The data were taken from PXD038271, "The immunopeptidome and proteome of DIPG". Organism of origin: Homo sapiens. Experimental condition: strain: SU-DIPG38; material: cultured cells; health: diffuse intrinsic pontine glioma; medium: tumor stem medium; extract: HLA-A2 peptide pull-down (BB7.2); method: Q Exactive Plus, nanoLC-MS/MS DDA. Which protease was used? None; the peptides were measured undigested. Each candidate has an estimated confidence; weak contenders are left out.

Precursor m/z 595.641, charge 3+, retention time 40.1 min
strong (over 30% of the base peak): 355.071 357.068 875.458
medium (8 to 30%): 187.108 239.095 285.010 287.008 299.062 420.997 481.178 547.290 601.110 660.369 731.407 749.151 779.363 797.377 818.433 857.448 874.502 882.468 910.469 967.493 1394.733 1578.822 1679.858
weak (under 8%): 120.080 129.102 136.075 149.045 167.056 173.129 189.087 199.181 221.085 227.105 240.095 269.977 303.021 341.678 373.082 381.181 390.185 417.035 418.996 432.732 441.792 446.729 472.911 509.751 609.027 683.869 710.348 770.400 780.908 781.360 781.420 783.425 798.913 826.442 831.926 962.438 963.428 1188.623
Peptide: TSTRTYSLGSALRPSTS
How sure: almost certain
Mods: none
Elemental formula: C74H125N23O28
Share of listed intensity explained: 41%
Protein match: Vimentin (VIM, P08670)
Residues: 33-49
Taxon: Homo sapiens
Observed mass: 1783.901 Da
Residues whose order the peaks leave open: T1-S2, T3-T5, L12-R13, P14-S15
Ion assignments:
875.46,y9
660.37,y6
797.38,b7
1394.73,b13
731.41,y7
882.47,a8
818.43,y8
1578.82,b15
910.47,b8
547.29,b5
967.49,b9
857.45,y9-H2O
1679.86,b16
779.36,b7-H2O
136.08,Imm-Y
798.91,y15(2+)
189.09,b2
780.91,b15-H2O(2+)
831.93,b16-NH3(2+)
446.73,b8-H2O(2+)
710.35,b6
390.19,b7-H2O(2+)